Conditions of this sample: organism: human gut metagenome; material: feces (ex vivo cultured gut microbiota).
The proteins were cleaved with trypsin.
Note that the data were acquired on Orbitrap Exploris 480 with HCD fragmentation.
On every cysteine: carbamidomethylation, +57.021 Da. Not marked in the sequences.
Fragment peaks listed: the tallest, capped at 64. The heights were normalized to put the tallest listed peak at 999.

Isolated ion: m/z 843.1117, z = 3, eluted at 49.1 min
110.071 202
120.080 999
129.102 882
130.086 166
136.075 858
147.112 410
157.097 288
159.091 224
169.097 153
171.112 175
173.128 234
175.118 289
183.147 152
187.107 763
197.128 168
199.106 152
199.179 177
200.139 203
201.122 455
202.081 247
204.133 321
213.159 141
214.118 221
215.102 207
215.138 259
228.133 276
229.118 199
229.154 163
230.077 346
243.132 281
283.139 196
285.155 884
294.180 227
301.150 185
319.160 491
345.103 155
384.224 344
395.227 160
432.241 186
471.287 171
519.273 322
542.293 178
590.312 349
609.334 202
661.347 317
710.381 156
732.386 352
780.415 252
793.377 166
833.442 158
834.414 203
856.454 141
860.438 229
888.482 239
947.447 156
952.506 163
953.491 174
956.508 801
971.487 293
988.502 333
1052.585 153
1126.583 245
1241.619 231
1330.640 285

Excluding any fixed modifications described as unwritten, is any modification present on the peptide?
Yep: deamidation on N23.

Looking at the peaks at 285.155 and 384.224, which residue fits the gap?
Gap: 99.069 | Match: valine (V) | Residue mass: 99.068

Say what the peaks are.
129.102 a2, 130.086 y1-NH3, 147.112 y1, 157.097 b2, 173.128 int TV-CO, 187.107 y2-NH3, 200.139 int VQ-CO, 201.122 int TV, 202.081 int SN, 204.133 y2, 213.159 int VL, 214.118 int NV, 215.138 int LE-CO, 228.133 int VQ, 229.118 int DI, 230.077 int ND, 243.132 int LE, 285.155 b3, 301.150 y3-H2O, 319.160 y3, 384.224 b4, 432.241 y4, 519.273 y5, 542.293 y11-H2O++, 590.312 y6, 661.347 y7, 732.386 y8, 780.415 b8-H2O, 860.438 y9, 971.487 y10-NH3, 988.502 y10, 1330.640 y13

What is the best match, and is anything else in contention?
GVQVLEATVSNVNDIQQAAASLN(deam)GK, high